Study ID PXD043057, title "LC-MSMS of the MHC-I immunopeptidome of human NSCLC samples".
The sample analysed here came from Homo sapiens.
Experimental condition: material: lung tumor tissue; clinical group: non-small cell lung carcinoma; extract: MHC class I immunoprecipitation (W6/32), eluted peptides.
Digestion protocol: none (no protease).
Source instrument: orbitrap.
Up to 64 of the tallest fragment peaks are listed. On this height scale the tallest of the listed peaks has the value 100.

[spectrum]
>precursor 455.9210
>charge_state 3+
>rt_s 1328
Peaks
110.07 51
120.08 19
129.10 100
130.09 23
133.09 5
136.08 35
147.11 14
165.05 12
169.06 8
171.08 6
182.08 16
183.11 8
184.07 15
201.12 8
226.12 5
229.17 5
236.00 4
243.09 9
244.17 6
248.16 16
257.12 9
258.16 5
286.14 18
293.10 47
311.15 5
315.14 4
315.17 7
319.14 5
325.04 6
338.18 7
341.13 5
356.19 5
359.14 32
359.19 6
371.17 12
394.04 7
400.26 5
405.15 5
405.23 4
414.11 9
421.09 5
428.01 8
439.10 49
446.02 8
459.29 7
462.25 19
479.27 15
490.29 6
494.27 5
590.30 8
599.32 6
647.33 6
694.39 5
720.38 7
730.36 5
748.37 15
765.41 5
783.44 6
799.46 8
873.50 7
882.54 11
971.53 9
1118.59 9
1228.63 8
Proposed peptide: KADRYNKELTK
Est. probability: 99%
Modifications: none
Chemical formula: C59H100N18O19
Calculated monoisotopic mass: 1364.7412 Da
Error: -0.0 ppm
Bonds covered: 5 of 10
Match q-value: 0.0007
Protein: Golgin subfamily A member 2 (GOLGA2, Q08379)
Species: Homo sapiens
Observed mass: 1364.741 Da
Stretches of unproven order: K1-D3, R4-N6, E8-L9
Fragment matches: 147.11 is y1+, 248.16 is y2+, 490.29 is y4+, 315.17 is b3+, 748.37 is b6+, 1118.59 is b9+, 129.10 is y1-H2O+, 130.09 is y1-NH3+, 183.11 is b2-NH3+, 730.36 is b6-H2O+, 720.38 is a6+, 136.08 is imm Y